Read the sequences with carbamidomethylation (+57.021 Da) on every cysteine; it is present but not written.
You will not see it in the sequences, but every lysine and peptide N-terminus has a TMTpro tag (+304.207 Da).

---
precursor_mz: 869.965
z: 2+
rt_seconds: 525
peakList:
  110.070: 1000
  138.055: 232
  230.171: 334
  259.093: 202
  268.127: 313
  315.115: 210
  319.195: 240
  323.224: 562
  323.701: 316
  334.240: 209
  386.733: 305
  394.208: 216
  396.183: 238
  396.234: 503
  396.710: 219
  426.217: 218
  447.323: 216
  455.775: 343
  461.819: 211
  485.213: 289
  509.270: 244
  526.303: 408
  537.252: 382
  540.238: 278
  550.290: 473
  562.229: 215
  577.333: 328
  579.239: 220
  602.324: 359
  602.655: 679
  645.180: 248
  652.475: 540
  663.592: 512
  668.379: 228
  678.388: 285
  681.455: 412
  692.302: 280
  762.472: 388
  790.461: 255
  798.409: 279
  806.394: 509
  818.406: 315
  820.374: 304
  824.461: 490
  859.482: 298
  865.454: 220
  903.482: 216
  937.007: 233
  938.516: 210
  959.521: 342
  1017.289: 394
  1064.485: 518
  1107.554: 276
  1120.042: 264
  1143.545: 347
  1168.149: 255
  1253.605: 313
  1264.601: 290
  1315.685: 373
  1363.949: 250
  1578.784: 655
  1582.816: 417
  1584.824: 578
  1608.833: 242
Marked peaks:
ion	m/z
y7	806.394
y10	1064.485
y12	1264.601
b5	762.472
a1	334.240
a2	447.323
Leading candidate: GLSISGNGPCLGFR
Confidence in the match: probable, 90%
Modifications: only the fixed ones | Monoisotopic mass: 1737.9157 Da | Share of listed intensity explained: 10% | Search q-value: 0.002 | Precursor neutral mass: 1737.915 Da | Residues the ladder does not order: G1-L2, S3-I4, G6-N7, G8-R14

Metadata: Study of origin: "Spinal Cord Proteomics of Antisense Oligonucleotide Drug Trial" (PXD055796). Material from Homo sapiens was analysed. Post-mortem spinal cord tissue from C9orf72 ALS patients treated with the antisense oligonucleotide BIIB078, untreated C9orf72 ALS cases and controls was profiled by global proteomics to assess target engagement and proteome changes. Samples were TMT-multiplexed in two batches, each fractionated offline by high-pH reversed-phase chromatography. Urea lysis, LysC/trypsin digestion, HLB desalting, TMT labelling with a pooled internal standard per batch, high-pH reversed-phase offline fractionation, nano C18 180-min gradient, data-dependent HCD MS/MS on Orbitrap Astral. Experimental condition: run type: fraction series; material: spinal cord tissue; extract: high-pH reversed-phase peptide fraction; fraction: 23. The protease used was trypsin. Setup: Orbitrap Astral, HCD.